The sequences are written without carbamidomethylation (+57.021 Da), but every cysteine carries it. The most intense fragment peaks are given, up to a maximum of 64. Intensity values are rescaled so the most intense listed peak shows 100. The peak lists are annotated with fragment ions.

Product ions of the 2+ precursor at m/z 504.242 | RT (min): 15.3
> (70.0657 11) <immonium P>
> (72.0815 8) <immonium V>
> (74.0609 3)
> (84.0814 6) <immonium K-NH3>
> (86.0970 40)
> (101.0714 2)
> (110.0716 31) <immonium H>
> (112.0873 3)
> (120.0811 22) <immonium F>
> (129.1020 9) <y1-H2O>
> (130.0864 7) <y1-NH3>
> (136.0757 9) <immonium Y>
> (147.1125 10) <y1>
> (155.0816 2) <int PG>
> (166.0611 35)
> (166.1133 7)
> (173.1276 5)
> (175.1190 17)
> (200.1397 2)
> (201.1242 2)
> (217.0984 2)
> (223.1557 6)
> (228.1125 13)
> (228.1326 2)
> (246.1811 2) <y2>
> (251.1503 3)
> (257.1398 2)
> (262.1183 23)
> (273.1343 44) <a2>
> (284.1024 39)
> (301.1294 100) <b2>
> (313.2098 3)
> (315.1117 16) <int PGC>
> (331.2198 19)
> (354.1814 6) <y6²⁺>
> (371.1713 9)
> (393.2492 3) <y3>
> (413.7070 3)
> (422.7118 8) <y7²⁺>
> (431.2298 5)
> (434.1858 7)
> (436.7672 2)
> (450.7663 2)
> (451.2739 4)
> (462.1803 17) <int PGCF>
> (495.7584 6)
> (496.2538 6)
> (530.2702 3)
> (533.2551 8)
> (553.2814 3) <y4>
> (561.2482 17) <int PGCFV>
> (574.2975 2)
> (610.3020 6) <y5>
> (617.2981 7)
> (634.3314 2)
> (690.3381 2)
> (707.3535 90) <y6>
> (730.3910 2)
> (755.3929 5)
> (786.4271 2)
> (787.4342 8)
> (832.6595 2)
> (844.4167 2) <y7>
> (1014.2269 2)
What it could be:
1. YHPGCFVK - high
Mods: only the fixed ones; Elemental formula: C47H66N12O11S; Explained intensity: 58%; Source protein: Poly [ADP-ribose] polymerase 1 (PARP1, P09874); Taxon: Homo sapiens; Order taken from the database: none

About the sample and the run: The sample originates from Homo sapiens. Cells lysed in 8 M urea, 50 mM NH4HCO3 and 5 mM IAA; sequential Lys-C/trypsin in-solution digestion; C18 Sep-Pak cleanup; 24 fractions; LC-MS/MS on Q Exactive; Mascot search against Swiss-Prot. Sample details: run type: fraction series; strain: MHCC97H; material: cells; health: hepatocellular carcinoma; method: Q Exactive, data-dependent LC-MS/MS; fraction: fraction 5. Fragmentation method: HCD.